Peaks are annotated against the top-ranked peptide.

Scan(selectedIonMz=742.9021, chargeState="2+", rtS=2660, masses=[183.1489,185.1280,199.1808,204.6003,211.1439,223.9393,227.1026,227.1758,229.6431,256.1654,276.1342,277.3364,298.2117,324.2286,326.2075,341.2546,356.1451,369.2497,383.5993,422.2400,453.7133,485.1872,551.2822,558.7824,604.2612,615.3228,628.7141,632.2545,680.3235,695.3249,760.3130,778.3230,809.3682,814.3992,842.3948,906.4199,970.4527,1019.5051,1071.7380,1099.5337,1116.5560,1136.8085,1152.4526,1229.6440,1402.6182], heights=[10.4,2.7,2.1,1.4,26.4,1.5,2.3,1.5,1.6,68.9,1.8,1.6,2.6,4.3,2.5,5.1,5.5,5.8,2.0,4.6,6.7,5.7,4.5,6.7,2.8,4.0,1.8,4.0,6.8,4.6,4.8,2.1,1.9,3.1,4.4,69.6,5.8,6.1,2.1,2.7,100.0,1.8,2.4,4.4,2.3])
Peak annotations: 183.1489 internal LP-CO, 185.1280 internal AL, 199.1808 internal LL-CO, 211.1439 internal LP, 227.1026 internal PE, 227.1758 internal LL, 256.1654 b3, 276.1342 internal FQ, 298.2117 internal ALL, 324.2286 internal LLP, 341.2546 a4, 356.1451 internal PEE, 369.2497 b4, 422.2400 y3, 453.7133 y7++, 485.1872 internal PEEE, 551.2822 y4, 558.7824 y9++, 615.3228 y10++, 632.2545 internal PEEEF, 680.3235 y5, 695.3249 internal PLPEEE, 760.3130 internal PEEEFQ, 809.3682 y6, 906.4199 y7, 1019.5051 y8, 1099.5337 y9-NH3, 1116.5560 y9, 1229.6440 y10
Proposed peptide: AALLPLPEEEFQK - almost certain
PTMs: none
Chemical formula: C69H109N15O21
Error: -1.7 ppm
Organism: Chaetomium thermophilum
Neutral mass: 1483.790 Da

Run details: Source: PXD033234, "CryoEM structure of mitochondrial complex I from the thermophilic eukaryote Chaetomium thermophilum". The sample material stems from Thermochaetoides thermophila. Sample conditions: material: purified mitochondrial complex I. Digestion: trypsin. Setup: Orbitrap Fusion Lumos, HCD.